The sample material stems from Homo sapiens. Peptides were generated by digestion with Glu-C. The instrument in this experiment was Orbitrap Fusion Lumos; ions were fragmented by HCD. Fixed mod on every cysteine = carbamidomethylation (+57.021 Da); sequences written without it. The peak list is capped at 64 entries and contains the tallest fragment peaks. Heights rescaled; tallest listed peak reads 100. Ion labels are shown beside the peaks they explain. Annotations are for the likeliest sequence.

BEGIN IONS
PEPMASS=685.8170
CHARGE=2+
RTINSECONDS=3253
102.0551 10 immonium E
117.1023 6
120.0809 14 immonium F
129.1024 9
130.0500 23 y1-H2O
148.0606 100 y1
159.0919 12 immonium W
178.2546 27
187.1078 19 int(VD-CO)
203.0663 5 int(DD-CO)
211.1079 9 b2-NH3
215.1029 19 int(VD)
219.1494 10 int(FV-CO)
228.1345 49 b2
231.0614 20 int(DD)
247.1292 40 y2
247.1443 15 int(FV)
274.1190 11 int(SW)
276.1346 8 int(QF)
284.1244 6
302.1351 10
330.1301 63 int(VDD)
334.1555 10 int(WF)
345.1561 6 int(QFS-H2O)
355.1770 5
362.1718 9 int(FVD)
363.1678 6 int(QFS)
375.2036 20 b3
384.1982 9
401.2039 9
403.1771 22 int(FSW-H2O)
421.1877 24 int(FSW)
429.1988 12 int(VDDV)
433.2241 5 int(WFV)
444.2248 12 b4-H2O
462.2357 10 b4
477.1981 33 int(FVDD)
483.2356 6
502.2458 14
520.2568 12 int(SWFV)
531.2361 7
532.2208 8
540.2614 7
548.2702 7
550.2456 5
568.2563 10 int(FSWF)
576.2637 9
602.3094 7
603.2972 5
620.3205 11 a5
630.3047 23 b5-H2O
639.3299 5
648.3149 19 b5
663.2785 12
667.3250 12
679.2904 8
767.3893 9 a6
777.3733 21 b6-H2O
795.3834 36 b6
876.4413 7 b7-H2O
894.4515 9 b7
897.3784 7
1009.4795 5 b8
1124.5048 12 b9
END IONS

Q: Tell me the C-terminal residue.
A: Glutamate, symbol E.

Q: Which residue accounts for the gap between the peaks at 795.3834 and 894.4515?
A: That is a gap of 99.0681, so it matches valine (V) (residue mass 99.0684).

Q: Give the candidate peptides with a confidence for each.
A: VQFSWFVDDVE
P(correct): 99%